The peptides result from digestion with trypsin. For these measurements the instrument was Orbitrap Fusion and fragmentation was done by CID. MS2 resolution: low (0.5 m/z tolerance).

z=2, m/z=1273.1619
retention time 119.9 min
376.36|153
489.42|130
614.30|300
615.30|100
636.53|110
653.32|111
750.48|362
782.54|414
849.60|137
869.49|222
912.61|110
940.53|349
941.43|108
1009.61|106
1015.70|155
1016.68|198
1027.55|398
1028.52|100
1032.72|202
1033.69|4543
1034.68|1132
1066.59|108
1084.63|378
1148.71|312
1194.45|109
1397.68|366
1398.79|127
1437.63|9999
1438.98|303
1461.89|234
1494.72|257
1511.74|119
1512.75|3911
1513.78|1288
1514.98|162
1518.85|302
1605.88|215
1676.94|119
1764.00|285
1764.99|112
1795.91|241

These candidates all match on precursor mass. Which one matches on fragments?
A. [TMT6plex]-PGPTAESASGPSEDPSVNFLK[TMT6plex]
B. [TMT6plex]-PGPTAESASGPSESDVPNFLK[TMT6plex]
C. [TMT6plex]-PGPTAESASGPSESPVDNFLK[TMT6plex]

(A)

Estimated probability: 0.99
Annotation: y1 (376.36); y2 (489.42); y3 (636.53); y4 (750.48); y5 (849.60); y7 (1033.69); y8 (1148.71); y11 (1461.89); y12 (1518.85); y13 (1605.88); y15 (1764.00); b6 (782.54); b7 (869.49); b8 (940.53); b9 (1027.55); b10 (1084.63); b13 (1397.68); b14 (1512.75); b17 (1795.91); y7-H2O (1015.70); b10-H2O (1066.59); b14-H2O (1494.72); b8 isotope (941.43); b9 isotope (1028.52); y7 isotope (1034.68); b13 isotope (1398.79); b14 isotope (1513.78); y15 isotope (1764.99)